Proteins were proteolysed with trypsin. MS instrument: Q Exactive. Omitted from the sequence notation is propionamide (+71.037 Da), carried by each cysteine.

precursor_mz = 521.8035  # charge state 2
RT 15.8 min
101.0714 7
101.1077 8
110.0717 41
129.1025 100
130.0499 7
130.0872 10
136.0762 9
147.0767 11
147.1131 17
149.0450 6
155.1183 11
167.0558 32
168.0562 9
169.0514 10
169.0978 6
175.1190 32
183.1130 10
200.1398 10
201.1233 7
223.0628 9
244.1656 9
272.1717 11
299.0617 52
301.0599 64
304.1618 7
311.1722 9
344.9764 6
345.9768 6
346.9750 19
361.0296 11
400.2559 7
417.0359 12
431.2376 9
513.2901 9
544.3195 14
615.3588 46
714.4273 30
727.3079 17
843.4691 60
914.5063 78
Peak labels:
mz,ion
175.1190,y1
431.2376,y3
544.3195,y4
615.3588,y5
714.4273,y6
843.4691,y7
914.5063,y8
200.1398,b2
183.1130,b2-NH3
311.1722,b3-H2O
101.1077,a1
513.2901,parent-NH3++
101.0714,immonium Q
Rank 1: KAEVALQQR (confident)
PTMs: none
Chemical formula: C44H79N15O14
Bond coverage: 7 of 8
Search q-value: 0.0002
Neutral mass: 1041.592 Da
Stretches of unproven order: none